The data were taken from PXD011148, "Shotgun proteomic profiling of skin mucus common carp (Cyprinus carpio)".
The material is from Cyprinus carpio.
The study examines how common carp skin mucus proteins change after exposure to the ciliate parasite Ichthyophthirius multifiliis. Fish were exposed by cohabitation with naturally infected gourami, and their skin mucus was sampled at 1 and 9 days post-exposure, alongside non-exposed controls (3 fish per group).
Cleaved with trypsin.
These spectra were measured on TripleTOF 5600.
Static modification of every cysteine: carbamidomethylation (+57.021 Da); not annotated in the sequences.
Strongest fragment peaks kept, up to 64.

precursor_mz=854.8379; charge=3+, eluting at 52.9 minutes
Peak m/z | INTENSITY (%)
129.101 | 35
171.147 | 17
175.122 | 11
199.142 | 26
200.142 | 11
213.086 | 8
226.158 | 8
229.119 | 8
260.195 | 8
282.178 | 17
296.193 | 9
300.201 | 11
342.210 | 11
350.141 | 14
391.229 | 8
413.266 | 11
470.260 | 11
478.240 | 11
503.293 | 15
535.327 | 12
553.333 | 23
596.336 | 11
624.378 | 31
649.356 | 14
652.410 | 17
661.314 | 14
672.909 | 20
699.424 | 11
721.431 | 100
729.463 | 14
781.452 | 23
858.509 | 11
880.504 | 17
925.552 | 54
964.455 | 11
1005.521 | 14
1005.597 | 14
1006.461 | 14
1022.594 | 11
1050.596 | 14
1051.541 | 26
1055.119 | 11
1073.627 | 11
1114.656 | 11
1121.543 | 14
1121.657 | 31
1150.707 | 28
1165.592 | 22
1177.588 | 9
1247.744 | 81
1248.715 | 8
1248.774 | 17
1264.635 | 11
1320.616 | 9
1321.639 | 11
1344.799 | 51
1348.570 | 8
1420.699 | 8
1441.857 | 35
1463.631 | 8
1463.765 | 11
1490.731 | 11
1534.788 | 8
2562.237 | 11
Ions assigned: y1 175.122, y8 925.552, y10 1150.707, y11 1247.744, y11++ 624.378, y12 1344.799, y12++ 672.909, y13 1441.857, y13++ 721.431, y19++ 1005.597, y20++ 1055.119, b2 213.086, b5 553.333, b6 652.410, b7 781.452, b7++ 391.229, b8 880.504, b11 1121.657, b5-H2O 535.327, int(VE) 229.119
Possible identities:
1. (-17.03)-QTIKVVEVVAAPPPPKPEPVVTKR (very high)
Mods: cyclisation to pyroglutamate on the N-terminus
Chemical formula: C119H200N30O32
Backbone bonds with an ion: 12 of 23
Species: Cyprinus carpio